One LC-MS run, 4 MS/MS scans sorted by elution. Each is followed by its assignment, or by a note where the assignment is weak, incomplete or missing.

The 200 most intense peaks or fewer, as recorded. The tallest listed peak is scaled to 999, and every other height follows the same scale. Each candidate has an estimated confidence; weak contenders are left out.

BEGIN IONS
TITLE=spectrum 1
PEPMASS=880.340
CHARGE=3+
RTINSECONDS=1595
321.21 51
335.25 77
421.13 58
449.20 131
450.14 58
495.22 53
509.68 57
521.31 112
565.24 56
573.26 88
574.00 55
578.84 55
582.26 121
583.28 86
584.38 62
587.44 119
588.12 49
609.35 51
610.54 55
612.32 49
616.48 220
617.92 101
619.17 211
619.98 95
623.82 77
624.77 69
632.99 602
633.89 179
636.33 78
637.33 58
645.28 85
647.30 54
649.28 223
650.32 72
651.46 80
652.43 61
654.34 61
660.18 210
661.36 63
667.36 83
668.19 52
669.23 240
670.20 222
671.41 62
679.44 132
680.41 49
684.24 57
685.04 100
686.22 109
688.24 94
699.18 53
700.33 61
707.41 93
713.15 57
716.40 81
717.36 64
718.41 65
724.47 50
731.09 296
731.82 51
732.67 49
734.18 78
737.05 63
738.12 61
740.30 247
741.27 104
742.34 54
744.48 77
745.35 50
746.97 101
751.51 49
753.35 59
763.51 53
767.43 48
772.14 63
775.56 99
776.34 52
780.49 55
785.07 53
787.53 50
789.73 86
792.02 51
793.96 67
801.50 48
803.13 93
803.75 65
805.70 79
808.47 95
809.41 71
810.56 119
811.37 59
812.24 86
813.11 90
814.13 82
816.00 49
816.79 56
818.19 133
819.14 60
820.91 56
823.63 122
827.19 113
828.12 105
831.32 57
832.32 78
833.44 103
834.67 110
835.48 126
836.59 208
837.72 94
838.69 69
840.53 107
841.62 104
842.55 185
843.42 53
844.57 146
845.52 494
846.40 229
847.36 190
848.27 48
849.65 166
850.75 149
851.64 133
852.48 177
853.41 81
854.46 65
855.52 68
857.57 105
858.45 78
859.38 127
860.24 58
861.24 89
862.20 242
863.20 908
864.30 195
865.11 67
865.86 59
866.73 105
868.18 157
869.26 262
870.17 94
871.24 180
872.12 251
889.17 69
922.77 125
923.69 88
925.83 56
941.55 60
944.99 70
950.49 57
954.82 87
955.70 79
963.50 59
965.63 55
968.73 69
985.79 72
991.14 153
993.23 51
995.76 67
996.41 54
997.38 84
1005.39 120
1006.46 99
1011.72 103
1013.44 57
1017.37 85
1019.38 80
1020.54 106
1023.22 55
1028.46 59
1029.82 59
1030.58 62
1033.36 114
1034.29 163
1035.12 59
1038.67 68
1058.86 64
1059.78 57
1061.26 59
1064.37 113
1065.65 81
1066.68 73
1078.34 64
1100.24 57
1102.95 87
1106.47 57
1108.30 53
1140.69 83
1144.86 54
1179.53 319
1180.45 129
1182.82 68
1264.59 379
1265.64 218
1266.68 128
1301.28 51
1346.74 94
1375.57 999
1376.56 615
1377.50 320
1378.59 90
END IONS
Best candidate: TVC(+57.02)C(+57.02)KPVC(+57.02)C(+57.02)VPVC(+57.02)C(+47.98)GAASSC(+57.02)C(+57.02)R
Confidence: 0.85
Other possibilities: something else, probability 0.15
Fragment ions: 495.22 (y3) | 521.31 (b4) | 582.26 (y4) | 632.99 (b10^2+) | 649.28 (b5) | 650.32 (b5 iso1) | 669.23 (y5) | 688.24 (y12^2+) | 731.09 (b12^2+) | 740.30 (y6) | 741.27 (y6 iso1) | 818.19 (y14^2+) | 845.52 (b7) | 846.40 (b7 iso1) | 1005.39 (b8) | 1019.38 (y9) | 1179.53 (y10) | 1180.45 (y10 iso1) | 1264.59 (b10) | 1265.64 (b10 iso1) | 1375.57 (y12) | 1376.56 (y12 iso1)

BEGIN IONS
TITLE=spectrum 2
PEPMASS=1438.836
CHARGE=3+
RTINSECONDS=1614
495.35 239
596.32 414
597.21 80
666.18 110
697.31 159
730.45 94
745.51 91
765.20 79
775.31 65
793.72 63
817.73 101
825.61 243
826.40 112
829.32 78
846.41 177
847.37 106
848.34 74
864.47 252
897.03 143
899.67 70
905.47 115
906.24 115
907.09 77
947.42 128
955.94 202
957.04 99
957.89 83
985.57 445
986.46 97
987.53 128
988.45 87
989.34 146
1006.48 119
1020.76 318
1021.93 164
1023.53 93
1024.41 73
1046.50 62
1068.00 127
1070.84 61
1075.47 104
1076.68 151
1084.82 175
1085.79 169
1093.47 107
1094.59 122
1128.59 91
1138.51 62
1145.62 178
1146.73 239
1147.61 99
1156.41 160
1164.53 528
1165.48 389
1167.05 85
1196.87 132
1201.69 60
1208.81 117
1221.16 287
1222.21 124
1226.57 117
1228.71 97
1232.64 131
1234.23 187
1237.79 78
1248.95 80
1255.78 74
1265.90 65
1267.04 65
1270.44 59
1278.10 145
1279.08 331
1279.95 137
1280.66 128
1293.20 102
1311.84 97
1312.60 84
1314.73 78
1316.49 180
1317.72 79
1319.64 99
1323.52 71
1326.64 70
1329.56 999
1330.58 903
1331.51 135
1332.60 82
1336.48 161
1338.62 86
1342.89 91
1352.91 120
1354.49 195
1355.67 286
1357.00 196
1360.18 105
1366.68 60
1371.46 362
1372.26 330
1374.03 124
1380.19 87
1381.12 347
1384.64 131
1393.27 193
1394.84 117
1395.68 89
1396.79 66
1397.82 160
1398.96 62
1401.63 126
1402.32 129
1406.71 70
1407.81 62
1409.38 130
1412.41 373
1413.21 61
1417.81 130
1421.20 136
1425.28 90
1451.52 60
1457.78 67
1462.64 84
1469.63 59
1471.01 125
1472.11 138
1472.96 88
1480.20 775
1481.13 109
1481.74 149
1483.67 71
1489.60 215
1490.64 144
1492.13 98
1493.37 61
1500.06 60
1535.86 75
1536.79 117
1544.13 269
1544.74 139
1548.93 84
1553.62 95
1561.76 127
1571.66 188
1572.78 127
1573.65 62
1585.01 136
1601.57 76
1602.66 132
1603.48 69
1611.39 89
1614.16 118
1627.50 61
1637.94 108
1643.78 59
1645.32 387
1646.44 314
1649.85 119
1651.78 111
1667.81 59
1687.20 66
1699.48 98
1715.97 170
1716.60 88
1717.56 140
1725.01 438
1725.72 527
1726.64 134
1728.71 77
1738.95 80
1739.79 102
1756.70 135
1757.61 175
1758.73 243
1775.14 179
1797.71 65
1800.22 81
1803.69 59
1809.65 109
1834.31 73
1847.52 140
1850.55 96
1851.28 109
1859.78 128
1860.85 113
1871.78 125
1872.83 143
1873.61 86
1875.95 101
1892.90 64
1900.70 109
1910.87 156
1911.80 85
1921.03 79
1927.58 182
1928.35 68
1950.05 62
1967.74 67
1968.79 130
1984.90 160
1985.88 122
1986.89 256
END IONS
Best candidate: VNSC(+57.02)C(+57.02)GSVC(+57.02)SDQGC(+57.02)GQDLC(+57.02)Q(+0.98)ETC(+57.02)C(+57.02)C(+57.02)PSC(+57.02)C(+57.02)QTTC(+57.02)C(+57.02)R selected as M+2
Confidence: 0.50
Other possibilities: VNSC(+57.02)C(+57.02)GSVC(+57.02)SDQGC(+57.02)GQ(+0.98)DLC(+57.02)QETC(+57.02)C(+57.02)C(+57.02)PSC(+57.02)C(+57.02)QTTC(+57.02)C(+57.02)R selected as M+2, probability 0.35; something else, probability 0.15
Fragment ions for the first candidate: 495.35 (y3) | 596.32 (y4) | 597.21 (y4 iso1) | 697.31 (y5) | 825.61 (y6 or y12^2+) | 846.41 (b8-18) | 847.37 (b8-18 iso1) | 864.47 (b8) | 985.57 (y7) | 986.46 (y7 iso1) | 1006.48 (b9-18) | 1020.76 (y15^2+) | 1093.47 (b10-18) | 1145.62 (y8) | 1226.57 (b11) | 1232.64 (y9) | 1279.08 (y19^2+) | 1326.64 (a12) | 1329.56 (y10) | 1330.58 (y10 iso1) | 1371.46 (y21^2+) | 1412.41 (b24^2+) | 1451.52 (y22^2+) | 1480.20 (y23^2+) | 1483.67 (b25-18^2+) | 1489.60 (y11) | 1490.64 (y11 iso1) | 1544.13 (y24^2+) | 1553.62 (b14-18) | 1571.66 (b14) | 1572.78 (b14 iso1) | 1601.57 (y25^2+) | 1645.32 (y26^2+) | 1725.01 (y27^2+) | 1728.71 (a16) | 1756.70 (b16) | 1757.61 (b16 iso1) | 1809.65 (y13) | 1871.78 (b17) | 1872.83 (b17 iso1) | 1910.87 (y14) | 1911.80 (y14 iso1) | 1984.90 (b18) | 1985.88 (b18 iso1)

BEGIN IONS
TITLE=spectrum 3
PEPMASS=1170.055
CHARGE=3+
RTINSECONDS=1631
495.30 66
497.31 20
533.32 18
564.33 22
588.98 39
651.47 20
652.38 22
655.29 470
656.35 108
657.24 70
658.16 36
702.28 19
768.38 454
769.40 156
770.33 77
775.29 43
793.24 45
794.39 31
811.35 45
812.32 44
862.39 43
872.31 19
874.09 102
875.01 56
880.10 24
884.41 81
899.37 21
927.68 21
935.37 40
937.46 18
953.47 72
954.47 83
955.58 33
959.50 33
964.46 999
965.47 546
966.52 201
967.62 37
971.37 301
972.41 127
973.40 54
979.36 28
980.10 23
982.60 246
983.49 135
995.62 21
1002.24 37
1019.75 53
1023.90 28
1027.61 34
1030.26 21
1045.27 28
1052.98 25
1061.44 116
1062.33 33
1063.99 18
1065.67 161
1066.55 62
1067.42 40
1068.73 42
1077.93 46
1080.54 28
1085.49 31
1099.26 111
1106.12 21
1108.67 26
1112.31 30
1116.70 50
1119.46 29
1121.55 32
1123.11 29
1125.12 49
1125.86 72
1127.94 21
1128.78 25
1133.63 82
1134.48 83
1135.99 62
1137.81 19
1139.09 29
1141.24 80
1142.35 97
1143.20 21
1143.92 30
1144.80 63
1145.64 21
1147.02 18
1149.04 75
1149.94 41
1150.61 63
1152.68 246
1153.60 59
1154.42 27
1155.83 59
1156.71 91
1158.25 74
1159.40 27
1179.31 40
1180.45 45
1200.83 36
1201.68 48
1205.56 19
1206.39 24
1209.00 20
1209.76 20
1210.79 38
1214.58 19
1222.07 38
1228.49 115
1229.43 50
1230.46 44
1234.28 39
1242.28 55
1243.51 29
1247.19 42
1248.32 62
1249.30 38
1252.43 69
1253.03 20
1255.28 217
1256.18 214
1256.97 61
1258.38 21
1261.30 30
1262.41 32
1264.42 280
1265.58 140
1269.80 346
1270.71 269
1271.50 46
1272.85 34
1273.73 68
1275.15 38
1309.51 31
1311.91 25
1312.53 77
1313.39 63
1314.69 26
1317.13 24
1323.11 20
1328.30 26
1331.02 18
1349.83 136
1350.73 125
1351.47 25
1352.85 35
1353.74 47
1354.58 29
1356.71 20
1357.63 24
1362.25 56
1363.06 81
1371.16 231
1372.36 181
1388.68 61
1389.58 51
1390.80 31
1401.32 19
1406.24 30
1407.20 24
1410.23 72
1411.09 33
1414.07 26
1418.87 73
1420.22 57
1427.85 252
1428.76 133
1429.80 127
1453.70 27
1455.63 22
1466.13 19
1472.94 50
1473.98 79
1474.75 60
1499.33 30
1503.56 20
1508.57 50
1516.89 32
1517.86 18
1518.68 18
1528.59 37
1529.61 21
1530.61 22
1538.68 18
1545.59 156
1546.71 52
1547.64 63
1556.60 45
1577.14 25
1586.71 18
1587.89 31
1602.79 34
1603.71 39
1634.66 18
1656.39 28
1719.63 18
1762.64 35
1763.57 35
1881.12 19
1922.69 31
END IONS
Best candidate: VGC(+57.02)C(+57.02)SSC(+57.02)C(+57.02)PC(+57.02)C(+57.02)R(+0.98)GC(+57.02)C(+57.02)GGC(+57.02)C(+57.02)STPVIC(+57.02)C(+57.02)C(+57.02)R
Confidence: 0.90
Other possibilities: none close
Fragment ions: 495.30 (y3) | 564.33 (b5) | 655.29 (y4) | 656.35 (y4 iso1) | 768.38 (y5) | 769.40 (y5 iso1) | 811.35 (b7) | 874.09 (y14^2+) | 964.46 (y7) | 965.47 (y7 iso1) | 971.37 (b8) | 972.41 (b8 iso1) | 982.60 (y16^2+) | 1065.67 (y8) | 1066.55 (y8 iso1) | 1099.26 (b18^2+) | 1134.48 (y9-18) | 1152.68 (y9) | 1153.60 (y9 iso1) | 1228.49 (b10) | 1229.43 (b10 iso1) | 1269.80 (y20^2+) | 1349.83 (y21^2+) | 1371.16 (b23^2+) | 1427.85 (b24^2+) | 1545.59 (b12) | 1546.71 (b12 iso1) | 1586.71 (y13) | 1762.64 (b14) | 1763.57 (b14 iso1) | 1922.69 (b15)

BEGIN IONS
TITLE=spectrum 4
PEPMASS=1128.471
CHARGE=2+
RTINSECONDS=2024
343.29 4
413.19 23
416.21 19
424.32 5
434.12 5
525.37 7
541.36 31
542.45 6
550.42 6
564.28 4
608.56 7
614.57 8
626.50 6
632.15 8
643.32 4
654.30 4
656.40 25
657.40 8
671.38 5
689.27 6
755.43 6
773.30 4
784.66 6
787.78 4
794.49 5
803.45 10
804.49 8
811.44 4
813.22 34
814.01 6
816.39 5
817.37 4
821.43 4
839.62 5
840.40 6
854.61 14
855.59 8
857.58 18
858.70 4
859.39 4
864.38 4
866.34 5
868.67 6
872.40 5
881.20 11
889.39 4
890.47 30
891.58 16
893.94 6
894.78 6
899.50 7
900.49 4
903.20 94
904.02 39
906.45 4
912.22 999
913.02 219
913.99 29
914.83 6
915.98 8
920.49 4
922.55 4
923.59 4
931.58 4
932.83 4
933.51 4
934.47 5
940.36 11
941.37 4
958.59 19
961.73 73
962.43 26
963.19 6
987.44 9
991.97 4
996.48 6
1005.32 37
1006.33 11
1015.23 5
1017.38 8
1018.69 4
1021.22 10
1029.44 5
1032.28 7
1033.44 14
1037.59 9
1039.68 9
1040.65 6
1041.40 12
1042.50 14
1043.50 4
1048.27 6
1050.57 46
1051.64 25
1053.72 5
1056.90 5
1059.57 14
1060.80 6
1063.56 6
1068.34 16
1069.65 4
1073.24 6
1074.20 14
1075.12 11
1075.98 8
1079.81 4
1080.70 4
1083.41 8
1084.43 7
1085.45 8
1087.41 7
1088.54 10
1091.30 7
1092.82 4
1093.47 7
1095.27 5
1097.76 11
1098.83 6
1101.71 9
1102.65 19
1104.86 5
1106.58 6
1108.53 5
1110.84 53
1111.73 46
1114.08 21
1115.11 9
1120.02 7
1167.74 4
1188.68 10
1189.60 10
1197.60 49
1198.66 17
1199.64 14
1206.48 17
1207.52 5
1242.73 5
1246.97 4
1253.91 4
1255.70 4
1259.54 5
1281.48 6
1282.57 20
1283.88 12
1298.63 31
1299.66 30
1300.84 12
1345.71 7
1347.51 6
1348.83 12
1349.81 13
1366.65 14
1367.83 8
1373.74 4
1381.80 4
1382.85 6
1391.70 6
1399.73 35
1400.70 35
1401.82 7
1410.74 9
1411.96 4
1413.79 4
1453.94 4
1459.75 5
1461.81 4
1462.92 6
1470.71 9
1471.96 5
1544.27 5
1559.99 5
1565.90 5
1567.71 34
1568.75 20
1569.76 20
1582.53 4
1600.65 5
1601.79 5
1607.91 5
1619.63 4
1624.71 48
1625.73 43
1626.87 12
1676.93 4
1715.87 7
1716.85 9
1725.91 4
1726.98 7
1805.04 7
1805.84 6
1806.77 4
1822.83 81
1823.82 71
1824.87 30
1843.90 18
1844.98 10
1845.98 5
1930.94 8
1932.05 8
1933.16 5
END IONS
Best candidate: SC(+57.02)SVPTGPATTFC(+57.02)SFDKSC(+47.98)R
Confidence: 0.85
Other possibilities: something else, probability 0.15
Fragment ions: 413.19 (y3) | 541.36 (y4) | 542.45 (y4 iso1) | 656.40 (y5) | 657.40 (y5 iso1) | 813.22 (y14^2+) | 890.47 (y7) | 891.58 (y7 iso1) | 903.20 (y16-18^2+) | 912.22 (y16^2+) | 961.73 (y17^2+) | 1005.32 (y18^2+) | 1050.57 (y8) | 1051.64 (y8 iso1) | 1197.60 (y9) | 1198.66 (y9 iso1) | 1298.63 (y10) | 1299.66 (y10 iso1) | 1399.73 (y11) | 1400.70 (y11 iso1) | 1567.71 (y13) | 1568.75 (y13 iso1) | 1624.71 (y14) | 1625.73 (y14 iso1) | 1822.83 (y16) | 1823.82 (y16 iso1)

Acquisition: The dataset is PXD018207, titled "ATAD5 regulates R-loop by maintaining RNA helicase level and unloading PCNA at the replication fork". Source species: Homo sapiens. HEK293T nuclear extracts, Strep-Tactin pull-down of Strep-tagII-ATAD5, desthiobiotin elution, SDS-PAGE, in-gel trypsin digestion; EASY-nLC 1200 with PepMap C18 column, Orbitrap Fusion Lumos MS/MS. Sample details: strain: HEK293T; material: nuclear extract; extract: Strep-Tactin pull-down. Digest: trypsin. Fragment spectra were generated by CID and measured on Orbitrap Fusion Lumos. Fragments were measured at unit resolution, so match them within 0.5 m/z.